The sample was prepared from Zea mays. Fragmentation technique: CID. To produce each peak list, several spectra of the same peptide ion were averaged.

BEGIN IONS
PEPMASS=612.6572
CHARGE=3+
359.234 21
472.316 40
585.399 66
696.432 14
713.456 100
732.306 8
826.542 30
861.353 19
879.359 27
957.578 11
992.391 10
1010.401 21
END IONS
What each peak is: 359.234 is y(3) +AIR, 472.316 is y(4) +L, 585.399 is y(5) +I, 713.456 is y(6) +Q, 826.542 is y(7) +I, 957.578 is y(8) +M, 879.359 is b(8), 1010.401 is b(9) +M, 696.432 is y(6)-NH3, 732.306 is b(7)-H2O, 861.353 is b(8)-H2O, 992.391 is b(9)-H2O
Assignment: TETYGPTEMIQILAIR
How sure: high
Mods: none; Formula: C81H134N20O26S; Intensity explained: 100%; Bond coverage: 6 of 15; Order not shown by the fragments: T1-E8, A14-R16